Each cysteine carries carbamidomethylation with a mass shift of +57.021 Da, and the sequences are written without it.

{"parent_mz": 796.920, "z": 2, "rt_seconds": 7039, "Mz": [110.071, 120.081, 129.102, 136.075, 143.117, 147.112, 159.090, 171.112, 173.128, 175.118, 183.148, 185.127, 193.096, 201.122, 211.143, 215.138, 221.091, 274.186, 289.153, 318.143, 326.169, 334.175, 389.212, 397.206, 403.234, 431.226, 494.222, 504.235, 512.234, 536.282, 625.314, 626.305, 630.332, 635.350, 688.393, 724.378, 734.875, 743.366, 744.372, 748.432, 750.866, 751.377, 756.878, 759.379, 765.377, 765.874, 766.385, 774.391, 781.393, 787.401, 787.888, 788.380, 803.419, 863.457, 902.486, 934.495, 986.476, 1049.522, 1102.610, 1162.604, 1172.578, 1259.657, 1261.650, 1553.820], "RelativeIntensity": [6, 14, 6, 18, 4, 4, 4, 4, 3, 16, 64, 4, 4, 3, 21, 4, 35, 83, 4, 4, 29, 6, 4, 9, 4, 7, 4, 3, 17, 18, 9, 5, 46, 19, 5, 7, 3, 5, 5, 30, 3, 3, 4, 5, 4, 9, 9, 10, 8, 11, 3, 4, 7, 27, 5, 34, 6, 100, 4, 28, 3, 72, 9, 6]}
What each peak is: 175.12 (y1), 274.19 (y2), 389.21 (y3), 536.28 (y4), 635.35 (y5), 748.43 (y6), 863.46 (y7), 934.50 (y8), 1049.52 (y9), 1162.60 (y10), 1259.66 (y11), 630.33 (y11++), 221.09 (b2), 334.18 (b3), 431.23 (b4), 193.10 (a2), 403.23 (a4), 143.12 (int. GL-CO), 171.11 (int. GL), 183.15 (int. LP-CO), 211.14 (int. LP), 326.17 (int. PID), 397.21 (int. PIDA), 512.23 (int. PIDAD), 625.31 (int. PIDADL), 120.08 (immonium F), 136.08 (immonium Y)
Peptide call: YGLPIDADLVFDVR (99%)
Modified residues: none; Chemical formula: C74H113N17O22; Bonds covered: 12 of 13; From protein: Nucleotide-binding protein (BATR1942_15290, A0ABM5M1D5); Position in protein: 182-195; Organism: Bacillus atrophaeus; Neutral mass: 1591.825 Da
Likely also present: QFHHDIQTMFSLVDSIIAER, charge 3, m/z 796.39; its peaks: 688.39 (y6), 803.42 (y7), 902.49 (y8), 1102.61 (y10)

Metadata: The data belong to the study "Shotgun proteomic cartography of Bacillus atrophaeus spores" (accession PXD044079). The biological material was derived from Bacillus atrophaeus ATCC 9372. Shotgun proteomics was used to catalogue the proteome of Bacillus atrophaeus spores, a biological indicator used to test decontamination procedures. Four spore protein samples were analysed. Sample details: strain: ATCC 9372; material: spores; extract: SDS-PAGE single band, trypsin digest. Enzymatic digestion was performed using trypsin. Spectra were acquired on Q Exactive HF.